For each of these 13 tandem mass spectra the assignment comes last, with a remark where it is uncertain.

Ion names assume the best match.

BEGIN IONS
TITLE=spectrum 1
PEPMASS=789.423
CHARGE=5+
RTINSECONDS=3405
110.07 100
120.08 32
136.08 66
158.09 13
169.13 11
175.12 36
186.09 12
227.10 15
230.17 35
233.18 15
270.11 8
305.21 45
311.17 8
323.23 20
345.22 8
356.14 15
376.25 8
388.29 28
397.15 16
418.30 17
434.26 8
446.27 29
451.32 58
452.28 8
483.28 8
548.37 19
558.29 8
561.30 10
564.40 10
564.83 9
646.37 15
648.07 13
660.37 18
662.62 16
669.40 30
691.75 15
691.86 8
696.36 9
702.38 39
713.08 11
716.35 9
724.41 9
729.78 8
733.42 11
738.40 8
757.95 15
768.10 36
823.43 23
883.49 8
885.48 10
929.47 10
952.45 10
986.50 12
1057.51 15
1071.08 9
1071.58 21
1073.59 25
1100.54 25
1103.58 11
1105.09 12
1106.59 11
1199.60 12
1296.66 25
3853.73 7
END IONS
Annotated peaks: 175.12 -> y1 +R, 345.22 -> y3 +AV, 446.27 -> y4 +T, 561.30 -> y5 +D, 660.37 -> y6 +V, 823.43 -> y7 +Y, 986.50 -> y8 +Y, 1100.54 -> y9 +N, 1199.60 -> y10 +V, 1296.66 -> y11 +P, 376.25 -> b1 +[TMTpro]-A, 669.40 -> b10(3+), 713.08 -> b11(3+) +M, 158.09 -> y1-NH3, 270.11 -> internal-GDP, 311.17 -> internal-PVN, 397.15 -> internal-HSGD, 110.07 -> imm(H), 120.08 -> imm(F), 136.08 -> imm(Y), 305.21 -> intact tag
Peptide matches:
1. [TMTpro]-AK[TMTpro]SM[Oxidation]K[TMTpro]FVDGLMIHSGDPVNYYVDTAVR as its M+1 isotope, possible
2. [TMTpro]-AK[TMTpro]SMK[TMTpro]FVDGLM[Oxidation]IHSGDPVNYYVDTAVR as its M+1 isotope, possible
The doubt is over which residue is modified.
Protein: Small ribosomal subunit protein uS3 (RPS3, P23396) | Measured neutral mass: 3942.079 Da (M+1 peak)

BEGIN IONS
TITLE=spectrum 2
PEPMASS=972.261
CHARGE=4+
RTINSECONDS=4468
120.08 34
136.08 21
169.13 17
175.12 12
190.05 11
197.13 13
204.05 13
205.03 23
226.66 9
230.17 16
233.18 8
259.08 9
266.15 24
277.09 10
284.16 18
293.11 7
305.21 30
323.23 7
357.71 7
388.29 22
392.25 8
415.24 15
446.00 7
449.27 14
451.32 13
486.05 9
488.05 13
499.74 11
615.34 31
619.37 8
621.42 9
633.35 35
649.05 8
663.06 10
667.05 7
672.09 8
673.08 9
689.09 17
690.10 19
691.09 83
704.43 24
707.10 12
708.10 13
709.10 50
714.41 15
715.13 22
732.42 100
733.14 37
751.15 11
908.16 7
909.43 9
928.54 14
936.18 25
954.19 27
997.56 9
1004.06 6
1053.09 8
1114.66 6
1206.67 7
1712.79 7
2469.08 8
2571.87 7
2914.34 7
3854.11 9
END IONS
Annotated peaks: 392.25 -> b1 +[TMTpro]-S, 449.27 -> b2 +G, 633.35 -> b4 +PS, 732.42 -> b5 +V, 928.54 -> b7 +PV, 1114.66 -> b9 +SV, 1053.09 -> b15(2+), 1206.67 -> y8-CH4SO, 615.34 -> b4-H2O, 714.41 -> b5-H2O, 997.56 -> b8-H2O, 704.43 -> a5, 266.15 -> internal-PSV-H2O, 284.16 -> internal-PSV, 120.08 -> imm(F), 136.08 -> imm(Y), 305.21 -> intact tag
Peptide matches:
1. [TMTpro]-SGPSVPVSVQTK[TMTpro]DDVYEAFM[Oxidation]K[TMTpro]EMEGLL as its M+1 isotope, possible
2. [TMTpro]-SGPSVPVSVQTK[TMTpro]DDVYEAFMK[TMTpro]EM[Oxidation]EGLL as its M+1 isotope, possible
3. [TMTpro]-SGPSVPVSVQ[Deamidated]TK[TMTpro]DDVYEAFMK[TMTpro]EM[Oxidation]EGLL, unlikely
Protein: WW domain-binding protein 11 (WBP11, Q9Y2W2) | Measured neutral mass: 3885.015 Da (M+1 peak)

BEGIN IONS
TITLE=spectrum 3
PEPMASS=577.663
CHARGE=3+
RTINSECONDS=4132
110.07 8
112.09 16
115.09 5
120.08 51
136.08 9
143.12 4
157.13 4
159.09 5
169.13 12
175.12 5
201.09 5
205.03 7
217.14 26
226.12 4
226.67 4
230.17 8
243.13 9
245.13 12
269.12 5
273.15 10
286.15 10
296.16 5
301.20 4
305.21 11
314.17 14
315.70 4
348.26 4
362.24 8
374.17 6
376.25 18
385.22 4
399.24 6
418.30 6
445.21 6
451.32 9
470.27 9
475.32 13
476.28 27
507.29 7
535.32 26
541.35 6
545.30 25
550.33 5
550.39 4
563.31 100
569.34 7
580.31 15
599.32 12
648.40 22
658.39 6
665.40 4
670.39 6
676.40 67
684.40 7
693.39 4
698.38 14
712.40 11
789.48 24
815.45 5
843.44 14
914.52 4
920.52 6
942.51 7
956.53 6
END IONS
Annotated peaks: 385.22 -> y3 +E[Dehydrated]RV, 569.34 -> y5 +AL, 698.38 -> y6 +E, 942.51 -> y8 +ML, 362.24 -> b1 +[TMTpro]-G, 476.28 -> b2 +N, 563.31 -> b3 +S, 676.40 -> b4 +I, 789.48 -> b5 +I, 920.52 -> b6 +M, 545.30 -> b3-H2O, 658.39 -> b4-H2O, 535.32 -> a3, 648.40 -> a4, 201.09 -> internal-EA, 217.14 -> internal-IM-CO, 243.13 -> internal-LE, 245.13 -> internal-IM, 296.16 -> internal-ALE[Dehydrated], 314.17 -> internal-LEA, 374.17 -> internal-MLE, 445.21 -> internal-MLEA, 112.09 -> imm(R-NH3), 305.21 -> intact tag
Peptide matches:
1. [TMTpro]-GNSIIMLEALE[Dehydrated]RV, likely
Measured neutral mass: 1729.967 Da

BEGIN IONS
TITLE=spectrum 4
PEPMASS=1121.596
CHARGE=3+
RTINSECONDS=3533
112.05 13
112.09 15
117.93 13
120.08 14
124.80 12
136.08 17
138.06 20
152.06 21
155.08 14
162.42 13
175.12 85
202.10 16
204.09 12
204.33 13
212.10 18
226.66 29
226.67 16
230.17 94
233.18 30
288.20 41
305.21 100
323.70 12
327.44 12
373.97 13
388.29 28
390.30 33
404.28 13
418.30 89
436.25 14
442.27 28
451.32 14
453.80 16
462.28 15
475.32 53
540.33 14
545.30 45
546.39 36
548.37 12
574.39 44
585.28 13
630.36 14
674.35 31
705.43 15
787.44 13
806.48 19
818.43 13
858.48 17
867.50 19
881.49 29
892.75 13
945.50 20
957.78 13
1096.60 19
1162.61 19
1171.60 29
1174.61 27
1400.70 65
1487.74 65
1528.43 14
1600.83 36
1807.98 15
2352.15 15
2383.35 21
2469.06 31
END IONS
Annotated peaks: 175.12 -> y1 +R, 288.20 -> y2 +I, 545.30 -> y4 +QE, 674.35 -> y5 +E, 787.44 -> y6 +I, 858.48 -> y7 +A, 945.50 -> y8 +S, 1174.61 -> y10 +TQ, 1400.70 -> y12 +PE, 1487.74 -> y13 +S, 1600.83 -> y14 +L, 418.30 -> b1 +[TMTpro]-L, 475.32 -> b2 +G, 574.39 -> b3 +V, 705.43 -> b4 +M, 806.48 -> b5 +T, 1171.60 -> b8 +YSD, 881.49 -> b11(2+) +TGK[TMTpro], 390.30 -> a1, 546.39 -> a3, 112.09 -> imm(R-NH3), 136.08 -> imm(Y), 305.21 -> intact tag
Peptide matches:
1. [TMTpro]-LGVMTYSDTGK[TMTpro]LSPETQSAIEQEIR as its M+1 isotope, confident
Mods: a TMTpro tag on the N-terminus and a TMTpro tag on K11 | Chemical formula: C133[13C]14H243N33[15N]4O49S | Protein: ATP-dependent zinc metalloprotease YME1L1 (YME1L1, Q96TA2) | Measured neutral mass: 3361.766 Da (M+1 peak)

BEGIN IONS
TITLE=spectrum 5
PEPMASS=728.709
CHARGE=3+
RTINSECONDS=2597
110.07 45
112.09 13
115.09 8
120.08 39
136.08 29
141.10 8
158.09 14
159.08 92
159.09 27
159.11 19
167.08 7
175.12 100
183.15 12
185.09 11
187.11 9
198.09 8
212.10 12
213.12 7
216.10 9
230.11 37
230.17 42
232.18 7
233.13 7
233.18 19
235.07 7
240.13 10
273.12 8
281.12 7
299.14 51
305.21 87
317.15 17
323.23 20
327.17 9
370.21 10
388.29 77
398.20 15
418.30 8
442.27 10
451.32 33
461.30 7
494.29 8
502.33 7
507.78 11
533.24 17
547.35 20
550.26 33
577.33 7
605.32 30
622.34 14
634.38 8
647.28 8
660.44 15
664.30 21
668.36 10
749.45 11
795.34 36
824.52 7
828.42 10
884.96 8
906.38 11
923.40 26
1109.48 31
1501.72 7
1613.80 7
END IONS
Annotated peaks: 175.12 -> y1 +R, 550.26 -> y4 +PYD, 664.30 -> y5 +N, 795.34 -> y6 +M, 923.40 -> y7 +Q, 1109.48 -> y8 +W, 828.42 -> y10(2+) +NK[TMTpro], 884.96 -> y11(2+) +L, 159.08 -> b2 +TG, 230.11 -> b3 +A, 317.15 -> b4 +S, 158.09 -> y1-NH3, 273.12 -> y2-NH3, 533.24 -> y4-NH3, 647.28 -> y5-NH3, 906.38 -> y7-NH3, 212.10 -> b3-H2O, 299.14 -> b4-H2O, 398.20 -> b5-H2O, 159.11 -> internal-SV-CO, 187.11 -> internal-SV, 198.09 -> internal-GAS-H2O, 216.10 -> internal-GAS, 547.35 -> internal-NK[TMTpro], 660.44 -> internal-LNK[TMTpro], 112.09 -> imm(R-NH3), 136.08 -> imm(Y), 159.09 -> imm(W), 305.21 -> intact tag
Peptide matches:
1. TGASVLNK[TMTpro]WQMNPYDR, confident
Mods: a TMTpro tag on K8 | Chemical formula: C90[13C]7H151N25[15N]2O28S | Protein: ATP-dependent RNA helicase DDX1 (DDX1, Q92499) | Measured neutral mass: 2183.105 Da

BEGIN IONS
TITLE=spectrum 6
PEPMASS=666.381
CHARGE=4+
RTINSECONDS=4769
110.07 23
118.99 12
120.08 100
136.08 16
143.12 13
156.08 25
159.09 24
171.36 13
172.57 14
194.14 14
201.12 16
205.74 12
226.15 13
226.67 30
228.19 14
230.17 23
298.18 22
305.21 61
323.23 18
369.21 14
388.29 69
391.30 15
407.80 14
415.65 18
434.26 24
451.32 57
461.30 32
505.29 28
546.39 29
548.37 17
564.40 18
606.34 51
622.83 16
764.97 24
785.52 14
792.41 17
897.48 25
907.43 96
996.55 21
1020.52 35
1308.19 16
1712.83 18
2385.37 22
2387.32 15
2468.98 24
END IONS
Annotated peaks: 156.08 -> y1 +H, 897.48 -> y7, 996.55 -> y8 +V, 434.26 -> b1 +[TMTpro]-E, 505.29 -> b2 +A, 606.34 -> b3 +T, 792.41 -> b5 +AD, 907.43 -> b6 +D, 1020.52 -> b7 +L, 110.07 -> imm(H), 305.21 -> intact tag
Peptide matches:
1. [TMTpro]-EATADDLIK[TMTpro]VVEELTRIH as its M+2 isotope, confident
Mods: a TMTpro tag on the N-terminus and a TMTpro tag on K9 | Chemical formula: C105[13C]14H200N26[15N]4O37 | Protein: DNA damage-binding protein 1 (DDB1, Q16531) | Measured neutral mass: 2661.495 Da (M+2 peak)

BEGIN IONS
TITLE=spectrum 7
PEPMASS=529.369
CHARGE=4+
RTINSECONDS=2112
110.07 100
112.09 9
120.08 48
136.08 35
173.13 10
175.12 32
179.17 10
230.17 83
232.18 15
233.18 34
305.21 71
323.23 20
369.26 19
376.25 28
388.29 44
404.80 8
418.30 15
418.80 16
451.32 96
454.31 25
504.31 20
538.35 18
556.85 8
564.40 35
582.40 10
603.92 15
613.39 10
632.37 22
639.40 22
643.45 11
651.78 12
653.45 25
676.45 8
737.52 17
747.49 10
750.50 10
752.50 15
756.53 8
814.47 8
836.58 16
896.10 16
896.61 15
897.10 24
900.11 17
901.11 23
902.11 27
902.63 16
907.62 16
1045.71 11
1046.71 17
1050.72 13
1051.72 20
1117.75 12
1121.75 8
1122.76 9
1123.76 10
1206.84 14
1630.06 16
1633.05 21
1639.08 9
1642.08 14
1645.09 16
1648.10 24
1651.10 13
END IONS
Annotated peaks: 451.32 -> y1 +K[TMTpro], 564.40 -> y2 +I, 1206.84 -> y5 +PLK[TMTpro], 603.92 -> y5(2+), 737.52 -> b1 +[TMTpro]-K[TMTpro], 369.26 -> b1(2+), 836.58 -> b2 +V, 418.80 -> b2(2+), 907.62 -> b3 +A, 454.31 -> b3(2+), 1117.75 -> b5 +PL, 643.45 -> internal-PLK[TMTpro], 756.53 -> internal-PLK[TMTpro]I, 305.21 -> intact tag
Peptide matches:
1. [TMTpro]-K[TMTpro]VAPLK[TMTpro]IK[TMTpro] as its M+1 isotope, confident
Mods: a TMTpro tag on the N-terminus, a TMTpro tag on K1, a TMTpro tag on K6 and a TMTpro tag on K8 | Chemical formula: C75[13C]28H181N15[15N]8O21 | Protein: Chromodomain-helicase-DNA-binding protein 4 (CHD4, Q14839) | Measured neutral mass: 2113.447 Da (M+1 peak)

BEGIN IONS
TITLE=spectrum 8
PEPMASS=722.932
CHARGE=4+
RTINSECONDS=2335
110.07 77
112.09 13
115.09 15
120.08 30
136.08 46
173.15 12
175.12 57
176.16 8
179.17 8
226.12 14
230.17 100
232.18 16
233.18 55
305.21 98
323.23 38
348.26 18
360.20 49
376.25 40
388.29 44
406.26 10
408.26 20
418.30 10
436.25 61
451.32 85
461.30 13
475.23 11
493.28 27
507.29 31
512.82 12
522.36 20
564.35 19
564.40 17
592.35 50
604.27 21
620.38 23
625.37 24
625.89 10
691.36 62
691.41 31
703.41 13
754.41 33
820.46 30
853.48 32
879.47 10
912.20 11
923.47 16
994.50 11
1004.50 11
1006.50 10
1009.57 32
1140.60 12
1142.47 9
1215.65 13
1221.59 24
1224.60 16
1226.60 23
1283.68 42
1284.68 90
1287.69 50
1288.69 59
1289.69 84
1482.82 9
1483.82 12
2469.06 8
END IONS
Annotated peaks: 451.32 -> y1 +K[TMTpro], 564.40 -> y2 +I, 376.25 -> b1 +[TMTpro]-A, 507.29 -> b2 +M, 620.38 -> b3 +L, 625.89 -> b6(2+) +TPK[TMTpro], 703.41 -> b4-H2O, 348.26 -> a1, 305.21 -> intact tag
Peptide matches:
1. [TMTpro]-AMLTPK[TMTpro]PAGGDEK[TMTpro]DIK[TMTpro] as its M+1 isotope, probable
Mods: a TMTpro tag on the N-terminus, a TMTpro tag on K6, a TMTpro tag on K13 and a TMTpro tag on K16 | Chemical formula: C104[13C]28H223N23[15N]8O36S | Protein: Proliferation marker protein Ki-67 (MKI67, P46013) | Measured neutral mass: 2887.699 Da (M+1 peak)

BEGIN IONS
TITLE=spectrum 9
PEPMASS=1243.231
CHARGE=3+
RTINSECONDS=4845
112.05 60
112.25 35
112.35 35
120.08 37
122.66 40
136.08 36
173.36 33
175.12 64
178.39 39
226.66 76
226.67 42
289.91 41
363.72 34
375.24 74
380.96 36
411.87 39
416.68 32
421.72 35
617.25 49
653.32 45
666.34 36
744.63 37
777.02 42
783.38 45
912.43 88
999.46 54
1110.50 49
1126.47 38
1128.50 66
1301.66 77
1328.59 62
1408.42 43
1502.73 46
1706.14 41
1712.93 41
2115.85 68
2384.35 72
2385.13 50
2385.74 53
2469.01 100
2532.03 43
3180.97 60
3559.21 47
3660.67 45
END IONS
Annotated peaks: 175.12 -> y1 +R, 375.24 -> y3 +TV, 653.32 -> y5 +YD, 1301.66 -> y10, 1502.73 -> y12 +SN, 783.38 -> b4, 912.43 -> b5 +E, 999.46 -> b6 +S, 1128.50 -> b7 +E, 1328.59 -> b9 +AE, 1110.50 -> b7-H2O, 120.08 -> imm(F), 136.08 -> imm(Y)
Peptide matches:
1. [TMTpro]-YEEGESEAESITSFM[Oxidation]DVSNPFYQLYDTVR as its M+1 isotope, probable
Mods: a TMTpro tag on the N-terminus and oxidation on M15 | Chemical formula: C158[13C]7H241N35[15N]2O59S | Protein: Protein polybromo-1 (PBRM1, Q86U86) | Measured neutral mass: 3726.671 Da (M+1 peak)

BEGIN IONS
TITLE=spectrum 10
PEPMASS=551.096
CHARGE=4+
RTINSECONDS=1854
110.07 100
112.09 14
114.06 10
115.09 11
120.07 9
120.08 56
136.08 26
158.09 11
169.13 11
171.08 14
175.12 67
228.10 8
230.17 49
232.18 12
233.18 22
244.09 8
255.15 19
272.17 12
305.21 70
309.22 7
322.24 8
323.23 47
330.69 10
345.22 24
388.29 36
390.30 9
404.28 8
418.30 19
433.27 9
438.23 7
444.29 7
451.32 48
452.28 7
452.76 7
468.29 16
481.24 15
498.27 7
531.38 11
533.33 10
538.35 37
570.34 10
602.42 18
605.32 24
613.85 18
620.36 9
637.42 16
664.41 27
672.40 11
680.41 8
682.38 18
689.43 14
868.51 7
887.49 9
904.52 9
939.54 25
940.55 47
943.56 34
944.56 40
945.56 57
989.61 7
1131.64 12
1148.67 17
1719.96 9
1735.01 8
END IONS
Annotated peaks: 451.32 -> y1 +K[TMTpro], 538.35 -> y2 +S, 637.42 -> y3 +V, 689.43 -> b3 +[TMTpro]-RID, 345.22 -> b3(2+), 904.52 -> b5 +TN, 452.76 -> b5(2+), 1131.64 -> b7 +LN, 672.40 -> b3-NH3, 887.49 -> b5-NH3, 112.09 -> imm(R-NH3), 305.21 -> intact tag
Peptide matches:
1. [TMTpro]-RIDTNLNK[TMTpro]VSK[TMTpro] as its M+1 isotope, probable
Mods: a TMTpro tag on the N-terminus, a TMTpro tag on K8 and a TMTpro tag on K11 | Chemical formula: C78[13C]21H173N21[15N]6O27 | Protein: Succinate dehydrogenase [ubiquinone] iron-sulfur subunit, mitochondrial (SDHB, P21912) | Measured neutral mass: 2200.355 Da (M+1 peak)

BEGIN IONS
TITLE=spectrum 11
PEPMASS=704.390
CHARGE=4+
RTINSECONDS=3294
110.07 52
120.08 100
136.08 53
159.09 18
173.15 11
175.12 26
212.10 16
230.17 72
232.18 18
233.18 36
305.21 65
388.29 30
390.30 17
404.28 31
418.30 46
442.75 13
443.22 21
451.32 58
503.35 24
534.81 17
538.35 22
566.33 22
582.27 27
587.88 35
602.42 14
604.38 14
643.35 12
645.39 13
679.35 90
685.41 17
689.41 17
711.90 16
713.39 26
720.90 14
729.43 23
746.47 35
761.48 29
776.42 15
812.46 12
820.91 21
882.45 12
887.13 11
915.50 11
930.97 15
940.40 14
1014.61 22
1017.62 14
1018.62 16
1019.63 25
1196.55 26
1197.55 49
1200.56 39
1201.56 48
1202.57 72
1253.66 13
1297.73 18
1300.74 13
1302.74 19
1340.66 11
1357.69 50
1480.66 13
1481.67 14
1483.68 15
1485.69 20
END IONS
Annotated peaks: 451.32 -> y1 +K[TMTpro], 538.35 -> y2 +S, 587.88 -> y5(2+) +GK[TMTpro]F, 645.39 -> y6(2+) +N[Deamidated], 729.43 -> y8(2+) +PA, 418.30 -> b1 +[TMTpro]-L, 604.38 -> b2 +W, 776.42 -> b4 +GD, 1357.69 -> b8, 679.35 -> b8(2+), 820.91 -> b11(2+) +PAN[Deamidated], 915.50 -> b5-NH3, 1340.66 -> b8-NH3, 390.30 -> a1, 582.27 -> internal-DRYF, 120.08 -> imm(F), 136.08 -> imm(Y), 159.09 -> imm(W), 305.21 -> intact tag
Peptide matches:
1. [TMTpro]-LWGDRYFDPAN[Deamidated]GK[TMTpro]FSK[TMTpro], confident
Mods: a TMTpro tag on the N-terminus, deamidation on N11, a TMTpro tag on K13 and a TMTpro tag on K16 | Chemical formula: C113[13C]21H199N25[15N]6O34 | Protein: Elongation factor 2 (EEF2, P13639) | Measured neutral mass: 2813.531 Da

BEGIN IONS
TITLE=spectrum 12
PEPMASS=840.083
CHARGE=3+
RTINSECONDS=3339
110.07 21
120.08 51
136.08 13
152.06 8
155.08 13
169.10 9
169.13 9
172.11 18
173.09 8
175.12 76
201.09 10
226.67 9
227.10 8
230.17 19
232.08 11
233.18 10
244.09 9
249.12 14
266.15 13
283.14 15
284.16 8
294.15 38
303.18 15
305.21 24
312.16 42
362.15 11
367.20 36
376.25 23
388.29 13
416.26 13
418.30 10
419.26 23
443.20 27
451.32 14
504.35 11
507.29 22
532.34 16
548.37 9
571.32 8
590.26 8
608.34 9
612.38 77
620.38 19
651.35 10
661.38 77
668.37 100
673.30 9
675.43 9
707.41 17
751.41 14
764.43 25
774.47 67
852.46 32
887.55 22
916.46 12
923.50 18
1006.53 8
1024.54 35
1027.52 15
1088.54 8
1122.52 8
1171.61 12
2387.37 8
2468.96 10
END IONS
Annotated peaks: 175.12 -> y1 +R, 303.18 -> y2 +Q, 416.26 -> y3 +L, 612.38 -> y5 +PV, 1027.52 -> y9, 419.26 -> b1 +[TMTpro]-N, 532.34 -> b2 +I, 661.38 -> b3 +E, 774.47 -> b4 +L, 887.55 -> b5 +I, 504.35 -> a2, 312.16 -> internal-DPV, 305.21 -> intact tag
Peptide matches:
1. [TMTpro]-NIELICQEN[Deamidated]EGENDPVLQR, possible
2. [TMTpro]-NIELICQ[Deamidated]ENEGENDPVLQR, unlikely
3. [TMTpro]-NIELICQENEGENDPVLQR as its M+1 isotope, unlikely
Deamidation and a 13C precursor both add about 1 Da.
Protein: Microtubule-associated protein RP/EB family member 1 (MAPRE1, Q15691) | Measured neutral mass: 2517.227 Da

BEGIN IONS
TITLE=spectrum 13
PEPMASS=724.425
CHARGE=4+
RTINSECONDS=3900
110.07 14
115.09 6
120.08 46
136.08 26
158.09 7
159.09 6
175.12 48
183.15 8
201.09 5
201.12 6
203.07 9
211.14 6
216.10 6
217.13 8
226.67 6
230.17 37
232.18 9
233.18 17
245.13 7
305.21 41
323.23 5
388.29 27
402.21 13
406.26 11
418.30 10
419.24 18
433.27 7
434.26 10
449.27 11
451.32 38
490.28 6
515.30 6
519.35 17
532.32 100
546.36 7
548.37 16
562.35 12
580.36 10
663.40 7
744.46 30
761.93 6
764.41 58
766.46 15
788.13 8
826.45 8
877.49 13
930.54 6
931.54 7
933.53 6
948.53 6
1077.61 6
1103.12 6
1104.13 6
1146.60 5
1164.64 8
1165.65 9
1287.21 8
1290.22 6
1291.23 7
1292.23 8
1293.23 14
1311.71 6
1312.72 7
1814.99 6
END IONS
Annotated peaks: 175.12 -> y1 +R, 419.24 -> y3 +PF, 532.32 -> y4 +L, 930.54 -> y8, 1077.61 -> y9 +F, 1164.64 -> y10 +S, 1311.71 -> y11 +F, 434.26 -> b1 +[TMTpro]-E, 158.09 -> y1-NH3, 402.21 -> y3-NH3, 515.30 -> y4-NH3, 406.26 -> a1, 120.08 -> imm(F), 305.21 -> intact tag, 931.54 -> y8 isotope, 1165.65 -> y10 isotope, 1312.72 -> y11 isotope
Peptide matches:
1. [TMTpro]-EGK[TMTpro]PEK[TMTpro]FSFGLLDLPFR as its M+2 isotope, confident
Mods: a TMTpro tag on the N-terminus, a TMTpro tag on K3 and a TMTpro tag on K6 | Chemical formula: C118[13C]21H217N25[15N]6O34 | Protein: Structural maintenance of chromosomes flexible hinge domain-containing protein 1 (SMCHD1, A6NHR9) | Measured neutral mass: 2893.671 Da (M+2 peak)

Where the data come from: Biological source: Homo sapiens. Experimental condition: strain: LNCaP; material: nuclear lysate. The protease here was trypsin. Note that the data were acquired on Orbitrap Exploris 480 with HCD fragmentation.